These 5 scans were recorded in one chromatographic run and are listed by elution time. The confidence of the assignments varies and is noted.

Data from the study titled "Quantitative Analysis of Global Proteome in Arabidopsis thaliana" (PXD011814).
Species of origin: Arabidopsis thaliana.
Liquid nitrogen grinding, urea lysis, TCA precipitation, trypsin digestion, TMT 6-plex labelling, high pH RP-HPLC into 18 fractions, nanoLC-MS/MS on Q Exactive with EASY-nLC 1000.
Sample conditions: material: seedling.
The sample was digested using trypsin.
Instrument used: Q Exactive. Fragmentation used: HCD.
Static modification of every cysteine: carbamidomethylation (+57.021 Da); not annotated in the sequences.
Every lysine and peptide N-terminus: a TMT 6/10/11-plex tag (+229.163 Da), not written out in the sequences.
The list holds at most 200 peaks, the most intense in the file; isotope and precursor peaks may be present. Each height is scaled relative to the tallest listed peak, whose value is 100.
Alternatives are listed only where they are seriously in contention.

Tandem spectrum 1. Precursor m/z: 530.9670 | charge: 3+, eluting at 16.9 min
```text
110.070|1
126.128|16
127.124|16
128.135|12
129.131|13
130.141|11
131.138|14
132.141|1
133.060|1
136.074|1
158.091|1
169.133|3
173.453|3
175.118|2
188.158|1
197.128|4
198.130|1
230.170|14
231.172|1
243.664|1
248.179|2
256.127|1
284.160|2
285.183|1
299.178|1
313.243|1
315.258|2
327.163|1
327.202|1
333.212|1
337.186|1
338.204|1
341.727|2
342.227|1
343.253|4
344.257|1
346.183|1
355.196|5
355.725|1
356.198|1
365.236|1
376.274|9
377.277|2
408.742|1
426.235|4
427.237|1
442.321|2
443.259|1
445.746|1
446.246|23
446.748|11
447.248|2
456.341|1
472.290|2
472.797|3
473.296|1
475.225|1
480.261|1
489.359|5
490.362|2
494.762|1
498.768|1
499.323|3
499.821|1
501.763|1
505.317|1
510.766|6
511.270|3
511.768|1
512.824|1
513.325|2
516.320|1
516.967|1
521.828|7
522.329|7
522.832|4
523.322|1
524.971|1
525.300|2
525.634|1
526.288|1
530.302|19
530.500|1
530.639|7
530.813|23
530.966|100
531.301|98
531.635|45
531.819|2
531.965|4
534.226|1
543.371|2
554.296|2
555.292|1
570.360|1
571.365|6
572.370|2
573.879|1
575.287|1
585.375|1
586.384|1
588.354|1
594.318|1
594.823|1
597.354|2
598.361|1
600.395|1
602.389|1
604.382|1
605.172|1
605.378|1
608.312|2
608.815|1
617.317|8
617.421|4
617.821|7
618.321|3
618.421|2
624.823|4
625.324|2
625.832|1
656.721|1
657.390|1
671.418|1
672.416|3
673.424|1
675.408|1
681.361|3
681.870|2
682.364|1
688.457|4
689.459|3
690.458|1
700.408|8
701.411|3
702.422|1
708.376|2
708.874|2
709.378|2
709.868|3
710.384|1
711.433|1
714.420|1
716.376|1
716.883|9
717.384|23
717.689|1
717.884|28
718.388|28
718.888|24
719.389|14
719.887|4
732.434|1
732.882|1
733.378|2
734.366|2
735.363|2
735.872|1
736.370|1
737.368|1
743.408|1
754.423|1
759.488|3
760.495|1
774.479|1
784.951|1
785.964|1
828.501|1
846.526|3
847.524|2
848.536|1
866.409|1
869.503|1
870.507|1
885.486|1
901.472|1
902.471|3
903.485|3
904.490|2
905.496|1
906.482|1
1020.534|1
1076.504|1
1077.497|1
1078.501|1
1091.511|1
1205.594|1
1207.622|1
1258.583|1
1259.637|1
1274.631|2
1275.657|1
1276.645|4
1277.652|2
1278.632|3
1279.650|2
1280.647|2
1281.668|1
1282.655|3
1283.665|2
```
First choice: LVEEHGAVEK + a sodium ion in place of a proton (+21.982 Da) (site open) [tentative]
Marked peaks: 376.27 is y(1), 505.32 is y(2), 604.38 is y(3), 869.50 is y(6), 1020.53 is y(7), 510.77 is y(7)²⁺, 575.29 is y(8)²⁺, 624.82 is y(9)²⁺, 343.25 is b(1), 442.32 is b(2), 571.37 is b(3), 608.31 is b(9)²⁺, 501.76 is y(7)-H2O²⁺, 315.26 is a(1), 543.37 is a(3), 530.97 is prec³⁺, 110.07 is imm. H, 230.17 is intact tag, 126.13 is reporter ion, 127.12 is reporter ion, 128.14 is reporter ion, 129.13 is reporter ion, 130.14 is reporter ion, 131.14 is reporter ion, 132.14 is reporter ion 13C, 231.17 is intact tag 13C, 344.26 is b(1) 13C, 377.28 is y(1) 13C, 511.27 is y(7)²⁺ 13C, 511.77 is y(7)²⁺ 13C2, 531.30 is prec³⁺ 13C, 531.64 is prec³⁺ 13C2, 531.97 is prec³⁺ 13C3, 572.37 is b(3) 13C, 608.82 is b(9)²⁺ 13C, 625.32 is y(9)²⁺ 13C, 625.83 is y(9)²⁺ 13C2, 870.51 is y(6) 13C

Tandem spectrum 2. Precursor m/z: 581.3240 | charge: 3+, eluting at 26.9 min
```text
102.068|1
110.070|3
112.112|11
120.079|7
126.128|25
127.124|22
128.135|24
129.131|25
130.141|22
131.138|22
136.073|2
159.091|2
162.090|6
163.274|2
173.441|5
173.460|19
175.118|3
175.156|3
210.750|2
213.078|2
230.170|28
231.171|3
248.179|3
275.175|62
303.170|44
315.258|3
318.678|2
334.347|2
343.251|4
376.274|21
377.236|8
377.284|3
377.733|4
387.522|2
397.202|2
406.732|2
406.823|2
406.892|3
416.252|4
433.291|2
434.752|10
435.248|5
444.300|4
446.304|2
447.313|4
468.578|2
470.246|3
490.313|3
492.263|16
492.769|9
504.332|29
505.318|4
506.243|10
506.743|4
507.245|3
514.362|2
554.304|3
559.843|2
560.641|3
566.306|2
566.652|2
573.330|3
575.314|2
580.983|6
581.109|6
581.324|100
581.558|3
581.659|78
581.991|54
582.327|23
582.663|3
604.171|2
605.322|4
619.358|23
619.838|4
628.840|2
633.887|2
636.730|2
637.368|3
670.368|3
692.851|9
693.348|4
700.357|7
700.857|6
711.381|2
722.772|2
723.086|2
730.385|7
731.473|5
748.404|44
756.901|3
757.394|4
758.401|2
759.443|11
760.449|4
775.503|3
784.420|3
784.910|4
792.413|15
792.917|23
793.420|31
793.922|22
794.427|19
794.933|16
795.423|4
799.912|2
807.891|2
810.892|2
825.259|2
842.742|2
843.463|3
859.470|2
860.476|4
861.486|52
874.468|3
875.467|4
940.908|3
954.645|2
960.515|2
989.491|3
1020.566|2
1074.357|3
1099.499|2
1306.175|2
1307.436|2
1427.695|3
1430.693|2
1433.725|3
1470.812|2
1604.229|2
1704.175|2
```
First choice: none found

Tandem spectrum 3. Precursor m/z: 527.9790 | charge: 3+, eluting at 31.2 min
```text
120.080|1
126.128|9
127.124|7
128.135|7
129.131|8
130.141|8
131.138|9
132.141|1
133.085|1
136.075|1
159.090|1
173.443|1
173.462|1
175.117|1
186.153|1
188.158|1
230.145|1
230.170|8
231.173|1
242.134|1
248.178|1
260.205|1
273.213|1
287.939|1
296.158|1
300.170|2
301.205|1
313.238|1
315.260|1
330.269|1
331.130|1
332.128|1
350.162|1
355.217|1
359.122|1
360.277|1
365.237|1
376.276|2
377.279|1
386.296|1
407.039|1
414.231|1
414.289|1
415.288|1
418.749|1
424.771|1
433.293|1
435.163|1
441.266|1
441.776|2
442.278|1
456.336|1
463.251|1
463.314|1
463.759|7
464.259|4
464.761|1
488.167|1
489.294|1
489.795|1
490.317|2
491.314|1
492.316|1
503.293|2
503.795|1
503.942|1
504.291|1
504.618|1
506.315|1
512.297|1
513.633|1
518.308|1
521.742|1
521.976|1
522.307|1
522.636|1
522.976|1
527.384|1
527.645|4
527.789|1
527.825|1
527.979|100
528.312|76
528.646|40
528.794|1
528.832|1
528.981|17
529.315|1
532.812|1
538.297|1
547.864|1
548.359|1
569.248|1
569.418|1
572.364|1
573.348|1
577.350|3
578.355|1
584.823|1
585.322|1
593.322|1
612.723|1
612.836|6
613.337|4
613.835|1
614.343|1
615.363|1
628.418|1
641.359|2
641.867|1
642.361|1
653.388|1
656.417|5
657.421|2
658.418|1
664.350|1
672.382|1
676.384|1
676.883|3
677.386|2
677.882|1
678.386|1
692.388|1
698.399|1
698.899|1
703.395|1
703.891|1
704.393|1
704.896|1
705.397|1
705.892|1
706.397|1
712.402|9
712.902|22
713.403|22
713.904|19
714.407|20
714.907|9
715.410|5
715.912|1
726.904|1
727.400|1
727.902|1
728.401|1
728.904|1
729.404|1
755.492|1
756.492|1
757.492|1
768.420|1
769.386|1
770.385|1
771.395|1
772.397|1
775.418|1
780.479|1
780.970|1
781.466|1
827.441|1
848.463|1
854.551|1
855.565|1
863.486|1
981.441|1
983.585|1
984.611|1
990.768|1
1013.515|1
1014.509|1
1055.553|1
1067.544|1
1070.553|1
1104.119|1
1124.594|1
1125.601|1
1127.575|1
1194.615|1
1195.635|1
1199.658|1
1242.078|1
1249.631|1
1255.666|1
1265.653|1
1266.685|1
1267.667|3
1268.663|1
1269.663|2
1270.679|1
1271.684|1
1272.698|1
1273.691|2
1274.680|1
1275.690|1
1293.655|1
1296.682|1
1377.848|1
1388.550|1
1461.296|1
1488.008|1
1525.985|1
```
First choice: ALLEVVESGGK with a sodium ion in place of a proton (+21.982 Da) (unlocalised) [good]
Marked peaks: 376.28 is y(1), 433.29 is y(2), 490.32 is y(3), 577.35 is y(4), 827.44 is y(6), 414.23 is y(6)²⁺, 463.76 is y(7)²⁺, 1055.55 is y(8), 584.82 is y(9)²⁺, 641.36 is y(10)²⁺, 301.21 is b(1), 414.29 is b(2), 656.42 is b(4), 755.49 is b(5), 854.55 is b(6), 415.29 is y(2)-H2O, 273.21 is a(1), 386.30 is a(2), 628.42 is a(4), 521.98 is prec-H2O³⁺, 527.98 is prec³⁺, 230.17 is intact tag, 126.13 is reporter ion, 127.12 is reporter ion, 128.14 is reporter ion, 129.13 is reporter ion, 130.14 is reporter ion, 131.14 is reporter ion, 132.14 is reporter ion 13C, 231.17 is intact tag 13C, 377.28 is y(1) 13C, 464.26 is y(7)²⁺ 13C, 464.76 is y(7)²⁺ 13C2, 522.31 is prec-H2O³⁺ 13C, 528.31 is prec³⁺ 13C, 528.65 is prec³⁺ 13C2, 528.98 is prec³⁺ 13C3, 578.36 is y(4) 13C, 585.32 is y(9)²⁺ 13C, 641.87 is y(10)²⁺ 13C, 657.42 is b(4) 13C, 756.49 is b(5) 13C, 757.49 is b(5) 13C2

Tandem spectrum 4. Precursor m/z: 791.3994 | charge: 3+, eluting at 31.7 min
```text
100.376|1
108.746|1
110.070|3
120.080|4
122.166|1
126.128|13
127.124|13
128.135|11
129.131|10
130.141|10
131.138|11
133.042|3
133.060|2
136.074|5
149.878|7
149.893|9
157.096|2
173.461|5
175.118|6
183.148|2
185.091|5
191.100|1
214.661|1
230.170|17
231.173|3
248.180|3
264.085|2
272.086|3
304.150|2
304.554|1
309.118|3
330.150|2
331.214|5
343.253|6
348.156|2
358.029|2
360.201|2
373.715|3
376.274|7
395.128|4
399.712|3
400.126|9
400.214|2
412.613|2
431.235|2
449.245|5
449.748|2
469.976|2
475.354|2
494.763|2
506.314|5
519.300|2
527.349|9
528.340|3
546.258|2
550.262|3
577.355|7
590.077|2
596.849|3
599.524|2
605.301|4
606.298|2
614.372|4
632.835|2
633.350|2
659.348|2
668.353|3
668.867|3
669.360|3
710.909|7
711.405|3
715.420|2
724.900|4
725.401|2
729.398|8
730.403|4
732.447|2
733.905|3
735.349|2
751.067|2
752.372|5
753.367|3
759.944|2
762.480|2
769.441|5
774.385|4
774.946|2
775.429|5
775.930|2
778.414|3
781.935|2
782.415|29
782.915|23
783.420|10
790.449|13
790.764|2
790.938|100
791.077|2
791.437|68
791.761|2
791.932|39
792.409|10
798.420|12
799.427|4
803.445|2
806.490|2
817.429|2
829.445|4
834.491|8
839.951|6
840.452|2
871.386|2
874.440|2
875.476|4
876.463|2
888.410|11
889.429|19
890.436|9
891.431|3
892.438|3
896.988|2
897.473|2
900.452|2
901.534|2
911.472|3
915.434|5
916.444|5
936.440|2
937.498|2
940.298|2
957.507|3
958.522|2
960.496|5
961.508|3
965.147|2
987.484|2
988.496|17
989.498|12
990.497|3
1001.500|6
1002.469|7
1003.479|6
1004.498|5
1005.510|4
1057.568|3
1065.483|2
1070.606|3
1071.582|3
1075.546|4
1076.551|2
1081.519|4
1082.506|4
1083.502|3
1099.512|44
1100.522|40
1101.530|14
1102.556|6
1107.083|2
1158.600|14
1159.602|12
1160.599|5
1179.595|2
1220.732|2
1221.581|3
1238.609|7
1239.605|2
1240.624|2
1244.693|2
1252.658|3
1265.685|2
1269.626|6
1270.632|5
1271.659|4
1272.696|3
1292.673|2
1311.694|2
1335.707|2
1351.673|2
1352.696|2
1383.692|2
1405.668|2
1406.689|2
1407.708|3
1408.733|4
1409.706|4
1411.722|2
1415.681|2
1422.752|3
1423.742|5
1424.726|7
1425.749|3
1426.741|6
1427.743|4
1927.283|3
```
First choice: TPVSDCVIGIPSYFTNSQR selected as M+2 [good]
Modified residues: only the fixed ones
Bonds covered: 13 of 18
Residues whose order the peaks leave open: P2-S4, T15-Q18
Marked peaks: 175.12 is y(1), 605.30 is y(5), 752.37 is y(6), 915.43 is y(7), 1002.47 is y(8), 1099.51 is y(9), 550.26 is y(9)²⁺, 1269.63 is y(11), 331.21 is b(1), 614.37 is b(4), 729.40 is b(5), 889.43 is b(6), 988.50 is b(7), 1158.60 is b(9), 735.35 is y(6)-NH3, 1081.52 is y(9)-H2O, 1082.51 is y(9)-NH3, 960.50 is a(7), 348.16 is internal-PSY, 120.08 is imm. F, 133.04 is imm. C(cam), 136.07 is imm. Y, 230.17 is intact tag, 126.13 is reporter ion, 127.12 is reporter ion, 128.14 is reporter ion, 129.13 is reporter ion, 130.14 is reporter ion, 131.14 is reporter ion, 231.17 is intact tag 13C, 730.40 is b(5) 13C, 890.44 is b(6) 13C, 916.44 is y(7) 13C, 961.51 is a(7) 13C, 989.50 is b(7) 13C, 990.50 is b(7) 13C2, 1003.48 is y(8) 13C, 1083.50 is y(9)-NH3 13C, 1100.52 is y(9) 13C, 1101.53 is y(9) 13C2, 1159.60 is b(9) 13C, 1160.60 is b(9) 13C2, 1270.63 is y(11) 13C

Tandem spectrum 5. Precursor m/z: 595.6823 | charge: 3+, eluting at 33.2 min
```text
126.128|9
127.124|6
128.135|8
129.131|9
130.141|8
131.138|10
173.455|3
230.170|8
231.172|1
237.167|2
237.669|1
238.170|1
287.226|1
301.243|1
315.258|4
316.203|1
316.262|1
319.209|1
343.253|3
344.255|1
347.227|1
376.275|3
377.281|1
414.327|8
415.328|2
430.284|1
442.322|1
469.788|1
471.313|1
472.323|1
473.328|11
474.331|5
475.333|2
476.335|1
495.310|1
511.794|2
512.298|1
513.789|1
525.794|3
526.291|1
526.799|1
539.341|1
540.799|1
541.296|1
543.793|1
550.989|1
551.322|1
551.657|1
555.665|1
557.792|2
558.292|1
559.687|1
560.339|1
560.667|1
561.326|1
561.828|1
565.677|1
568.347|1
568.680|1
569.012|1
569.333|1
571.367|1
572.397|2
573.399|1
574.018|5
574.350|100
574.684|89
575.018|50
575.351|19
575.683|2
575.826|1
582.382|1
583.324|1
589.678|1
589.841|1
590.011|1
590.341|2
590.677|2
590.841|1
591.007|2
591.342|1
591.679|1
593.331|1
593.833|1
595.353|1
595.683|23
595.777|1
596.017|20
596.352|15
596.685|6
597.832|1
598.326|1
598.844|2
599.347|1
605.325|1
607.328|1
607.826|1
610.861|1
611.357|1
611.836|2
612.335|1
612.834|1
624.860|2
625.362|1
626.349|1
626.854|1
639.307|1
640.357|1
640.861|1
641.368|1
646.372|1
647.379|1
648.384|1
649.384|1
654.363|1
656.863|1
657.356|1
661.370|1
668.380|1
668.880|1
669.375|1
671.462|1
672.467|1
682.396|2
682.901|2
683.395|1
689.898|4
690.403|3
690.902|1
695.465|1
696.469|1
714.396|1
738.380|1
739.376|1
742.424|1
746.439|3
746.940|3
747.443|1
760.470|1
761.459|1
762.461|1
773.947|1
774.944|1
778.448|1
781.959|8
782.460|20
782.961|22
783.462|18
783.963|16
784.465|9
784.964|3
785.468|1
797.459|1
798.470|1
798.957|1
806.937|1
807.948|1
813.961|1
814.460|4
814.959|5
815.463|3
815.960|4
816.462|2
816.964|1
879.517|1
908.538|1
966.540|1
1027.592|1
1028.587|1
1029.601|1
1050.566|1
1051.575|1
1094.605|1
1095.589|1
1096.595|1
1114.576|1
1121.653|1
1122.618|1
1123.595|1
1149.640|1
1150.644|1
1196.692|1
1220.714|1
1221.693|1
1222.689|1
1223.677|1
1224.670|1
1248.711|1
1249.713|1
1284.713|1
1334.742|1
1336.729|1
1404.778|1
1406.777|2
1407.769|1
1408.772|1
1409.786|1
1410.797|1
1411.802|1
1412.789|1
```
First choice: IVM(ox)GLFGEVVPK, carrying a sodium ion in place of a proton (+21.982 Da) at an undetermined site [fair]
Marked peaks: 376.28 is y(1), 473.33 is y(2), 237.17 is y(2)²⁺, 572.40 is y(3), 671.46 is y(4), 879.52 is y(6), 513.79 is y(7)²⁺, 1196.69 is y(9), 598.84 is y(9)²⁺, 343.25 is b(1), 442.32 is b(2), 646.37 is b(4), 1114.58 is b(8), 1121.65 is y(8)-H2O, 561.33 is y(8)-H2O²⁺, 589.84 is y(9)-H2O²⁺, 582.38 is b(4)-CH4SO, 695.47 is b(5)-CH4SO, 1149.64 is b(9)-CH4SO, 1248.71 is b(10)-CH4SO, 315.26 is a(1), 414.33 is a(2), 574.35 is prec-CH4SO³⁺, 589.68 is prec-H2O³⁺, 595.68 is prec³⁺, 230.17 is intact tag, 126.13 is reporter ion, 127.12 is reporter ion, 128.14 is reporter ion, 129.13 is reporter ion, 130.14 is reporter ion, 131.14 is reporter ion, 231.17 is intact tag 13C, 237.67 is y(2)²⁺ 13C, 316.26 is a(1) 13C, 344.26 is b(1) 13C, 377.28 is y(1) 13C, 415.33 is a(2) 13C, 474.33 is y(2) 13C, 475.33 is y(2) 13C2, 476.34 is y(2) 13C3, 561.83 is y(8)-H2O²⁺ 13C, 573.40 is y(3) 13C, 574.68 is prec-CH4SO³⁺ 13C, 575.02 is prec-CH4SO³⁺ 13C2, 575.35 is prec-CH4SO³⁺ 13C3, 590.01 is prec-H2O³⁺ 13C, 590.34 is y(9)-H2O²⁺ 13C, 590.84 is y(9)-H2O²⁺ 13C2, 596.02 is prec³⁺ 13C, 596.35 is prec³⁺ 13C2, 596.69 is prec³⁺ 13C3, 599.35 is y(9)²⁺ 13C, 672.47 is y(4) 13C, 696.47 is b(5)-CH4SO 13C, 1150.64 is b(9)-CH4SO 13C, 1249.71 is b(10)-CH4SO 13C